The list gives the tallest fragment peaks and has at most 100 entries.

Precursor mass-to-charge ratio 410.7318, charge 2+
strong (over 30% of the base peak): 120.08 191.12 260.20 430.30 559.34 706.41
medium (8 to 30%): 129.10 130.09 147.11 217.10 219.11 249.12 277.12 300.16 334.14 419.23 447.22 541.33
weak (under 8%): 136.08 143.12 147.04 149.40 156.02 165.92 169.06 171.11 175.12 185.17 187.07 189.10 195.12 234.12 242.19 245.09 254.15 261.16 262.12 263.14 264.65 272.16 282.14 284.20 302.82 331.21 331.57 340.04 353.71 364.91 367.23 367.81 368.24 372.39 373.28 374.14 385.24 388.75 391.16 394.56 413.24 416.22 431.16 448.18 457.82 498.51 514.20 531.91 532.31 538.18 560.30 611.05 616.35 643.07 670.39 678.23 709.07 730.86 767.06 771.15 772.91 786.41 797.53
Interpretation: (carb)-AFEGLLK (fair)
Measured neutral mass: 819.449 Da
Ions assigned:
ion	m/z
y1+	147.11
y2+	260.20
y3+	373.28
y4+	430.30
y5+	559.34
y6+	706.41
y6++	353.71
b2+	262.12
b3+	391.16
b4+	448.18
y1-H2O+	129.10
y1-NH3+	130.09
y2-H2O+	242.19
y5-H2O+	541.33
a2+	234.12
int. GL-CO	143.12
int. EG-H2O	169.06
int. GL	171.11
int. EG	187.07
int. FE-CO	249.12
int. FE	277.12
int. EGL-H2O	282.14
int. GLL	284.20
int. EGL	300.16
int. FEG	334.14
int. EGLL	413.24
int. FEGL	447.22
Imm-F	120.08

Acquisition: Label-free metaproteomics of stool microbes from healthy volunteers and ulcerative colitis patients, run in parallel with 16S rRNA sequencing, to find proteins differing between the groups. A subset of samples was also enriched with a biotinylated fluorophosphonate probe to profile active serine hydrolases. The sample: organism: human gut microbiota; material: fecal microbes (stool). The proteins underwent trypsin digestion. Acquired on Orbitrap Fusion with HCD.